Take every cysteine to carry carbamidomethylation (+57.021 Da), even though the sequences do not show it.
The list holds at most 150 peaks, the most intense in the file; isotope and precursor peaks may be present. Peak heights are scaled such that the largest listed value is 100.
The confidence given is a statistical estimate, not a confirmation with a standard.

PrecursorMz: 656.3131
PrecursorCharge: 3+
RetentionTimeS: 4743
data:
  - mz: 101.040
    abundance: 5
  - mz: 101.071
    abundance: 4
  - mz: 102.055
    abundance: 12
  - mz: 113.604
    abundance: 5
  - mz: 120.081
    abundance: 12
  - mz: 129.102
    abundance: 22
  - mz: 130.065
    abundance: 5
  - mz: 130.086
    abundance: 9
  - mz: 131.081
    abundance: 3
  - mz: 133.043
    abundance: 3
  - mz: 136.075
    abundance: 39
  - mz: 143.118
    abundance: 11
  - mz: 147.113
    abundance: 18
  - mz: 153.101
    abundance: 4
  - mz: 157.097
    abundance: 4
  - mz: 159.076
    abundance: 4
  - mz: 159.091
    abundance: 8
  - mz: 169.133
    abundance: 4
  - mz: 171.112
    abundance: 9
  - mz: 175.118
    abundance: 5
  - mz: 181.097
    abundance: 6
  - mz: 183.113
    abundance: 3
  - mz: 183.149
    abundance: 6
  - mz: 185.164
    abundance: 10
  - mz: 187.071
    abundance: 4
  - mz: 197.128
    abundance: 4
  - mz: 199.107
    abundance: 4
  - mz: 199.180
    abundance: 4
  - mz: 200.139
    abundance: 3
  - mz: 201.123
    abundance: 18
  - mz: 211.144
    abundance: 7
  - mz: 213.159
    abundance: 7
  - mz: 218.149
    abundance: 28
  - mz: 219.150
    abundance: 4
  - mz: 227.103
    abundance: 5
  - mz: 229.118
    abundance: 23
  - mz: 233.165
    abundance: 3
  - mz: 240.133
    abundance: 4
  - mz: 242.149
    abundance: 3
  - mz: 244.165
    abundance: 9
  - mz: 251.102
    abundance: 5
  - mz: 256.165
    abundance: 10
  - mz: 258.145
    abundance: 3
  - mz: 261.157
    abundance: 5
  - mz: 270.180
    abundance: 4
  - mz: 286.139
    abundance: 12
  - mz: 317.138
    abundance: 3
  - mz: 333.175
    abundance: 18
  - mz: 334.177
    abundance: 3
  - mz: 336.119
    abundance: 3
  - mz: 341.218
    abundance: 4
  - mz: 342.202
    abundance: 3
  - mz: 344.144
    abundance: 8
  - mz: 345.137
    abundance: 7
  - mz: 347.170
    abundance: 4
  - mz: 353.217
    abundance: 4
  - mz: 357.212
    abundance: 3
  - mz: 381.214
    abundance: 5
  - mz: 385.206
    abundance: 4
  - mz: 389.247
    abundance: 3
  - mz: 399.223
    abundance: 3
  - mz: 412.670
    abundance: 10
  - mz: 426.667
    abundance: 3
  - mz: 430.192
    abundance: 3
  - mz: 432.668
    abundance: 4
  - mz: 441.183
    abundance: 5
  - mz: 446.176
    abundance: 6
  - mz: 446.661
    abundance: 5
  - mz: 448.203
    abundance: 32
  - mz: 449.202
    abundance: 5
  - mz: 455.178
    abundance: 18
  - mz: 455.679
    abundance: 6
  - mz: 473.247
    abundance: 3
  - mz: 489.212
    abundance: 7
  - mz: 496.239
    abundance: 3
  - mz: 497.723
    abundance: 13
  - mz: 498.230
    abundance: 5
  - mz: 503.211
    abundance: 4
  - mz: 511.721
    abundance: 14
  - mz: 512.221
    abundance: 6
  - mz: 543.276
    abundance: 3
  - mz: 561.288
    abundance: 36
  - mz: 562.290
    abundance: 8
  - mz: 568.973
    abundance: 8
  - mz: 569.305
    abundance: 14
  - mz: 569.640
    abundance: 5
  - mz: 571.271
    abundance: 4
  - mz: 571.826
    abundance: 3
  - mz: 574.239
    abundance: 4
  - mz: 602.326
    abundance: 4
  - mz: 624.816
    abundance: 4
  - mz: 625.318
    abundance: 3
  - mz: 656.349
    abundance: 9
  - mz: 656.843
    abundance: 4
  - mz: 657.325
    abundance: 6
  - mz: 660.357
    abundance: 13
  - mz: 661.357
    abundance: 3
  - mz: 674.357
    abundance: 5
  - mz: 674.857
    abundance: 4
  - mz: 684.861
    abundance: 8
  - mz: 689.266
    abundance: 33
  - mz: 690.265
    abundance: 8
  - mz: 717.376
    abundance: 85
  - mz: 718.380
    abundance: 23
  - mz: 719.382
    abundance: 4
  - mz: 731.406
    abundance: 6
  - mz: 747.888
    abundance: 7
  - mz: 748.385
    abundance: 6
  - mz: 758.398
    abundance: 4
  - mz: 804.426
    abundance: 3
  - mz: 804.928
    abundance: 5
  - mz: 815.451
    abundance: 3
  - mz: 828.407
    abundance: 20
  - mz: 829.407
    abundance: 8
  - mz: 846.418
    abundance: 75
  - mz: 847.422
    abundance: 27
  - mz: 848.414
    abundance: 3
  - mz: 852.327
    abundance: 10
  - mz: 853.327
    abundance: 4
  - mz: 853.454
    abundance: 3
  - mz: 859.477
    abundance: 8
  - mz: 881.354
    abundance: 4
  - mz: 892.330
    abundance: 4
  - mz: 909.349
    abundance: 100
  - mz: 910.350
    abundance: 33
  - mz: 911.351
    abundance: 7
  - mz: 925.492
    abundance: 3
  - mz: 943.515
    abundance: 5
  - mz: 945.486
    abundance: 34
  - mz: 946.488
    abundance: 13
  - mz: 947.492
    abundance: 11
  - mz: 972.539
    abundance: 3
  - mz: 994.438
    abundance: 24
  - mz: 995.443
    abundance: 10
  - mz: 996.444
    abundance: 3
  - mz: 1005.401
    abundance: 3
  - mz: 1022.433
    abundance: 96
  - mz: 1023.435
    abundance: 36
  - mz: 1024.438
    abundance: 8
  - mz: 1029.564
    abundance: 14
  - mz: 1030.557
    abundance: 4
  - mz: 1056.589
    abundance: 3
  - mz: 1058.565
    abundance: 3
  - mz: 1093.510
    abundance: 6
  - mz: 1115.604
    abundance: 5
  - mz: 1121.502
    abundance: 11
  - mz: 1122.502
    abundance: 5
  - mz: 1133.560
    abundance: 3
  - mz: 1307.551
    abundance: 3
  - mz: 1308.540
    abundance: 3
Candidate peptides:
* CREQDYGLVEGVLDDAK 0.99
Calculated mass: 1965.9102 Da
Backbone bonds with an ion: 14 of 16
Measured neutral mass: 1965.917 Da
Ions assigned:
  101.071 Q immonium
  102.055 E immonium
  129.102 y1-H2O
  130.086 y1-NH3
  133.043 a1
  136.075 Y immonium
  143.118 GL-CO internal
  147.113 y1
  157.097 GV internal
  159.076 EG-CO internal
  171.112 GL internal
  185.164 LV-CO internal
  187.071 EG internal
  200.139 y2-H2O
  201.123 y2-NH3
  213.159 LV internal
  218.149 y2
  219.150 y2 13C
  229.118 VE internal
  270.180 GLV internal
  286.139 VEG internal
  317.138 b2
  333.175 y3
  334.177 YGL internal
  336.119 DYG internal
  342.202 LVE internal
  344.144 LDD internal
  345.137 b5^2
  385.206 VEGV internal
  399.223 GLVE internal
  426.667 b6^2
  430.192 y4-H2O
  446.661 b7-NH3^2
  448.203 y4
  449.202 DYGL internal
  455.178 b7^2
  455.679 b7^2 13C
  473.247 y9^2
  503.211 b8-NH3^2
  511.721 b8^2
  512.221 b8^2 13C
  543.276 y5-H2O
  561.288 y5
  562.290 y5 13C
  574.239 b4
  660.357 y6
  661.357 y6 13C
  689.266 b5
  690.265 b5 13C
  717.376 y7
  718.380 y7 13C
  719.382 y7 13C2
  828.407 y8-H2O
  829.407 y8-H2O 13C
  846.418 y8
  847.422 y8 13C
  852.327 b6
  853.327 b6 13C
  881.354 a7
  892.330 b7-NH3
  909.349 b7
  910.350 b7 13C
  911.351 b7 13C2
  945.486 y9
  946.488 y9 13C
  947.492 y9 13C2
  994.438 a8
  995.443 a8 13C
  996.444 a8 13C2
  1005.401 b8-NH3
  1022.433 b8
  1023.435 b8 13C
  1024.438 b8 13C2
  1058.565 y10
  1093.510 a9
  1121.502 b9
  1122.502 b9 13C

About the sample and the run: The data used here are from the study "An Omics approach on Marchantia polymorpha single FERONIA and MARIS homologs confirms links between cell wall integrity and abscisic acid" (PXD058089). The biological source of the sample is Marchantia polymorpha. Protease for the digest: trypsin. MS/MS on Q Exactive Plus, fragmentation by HCD.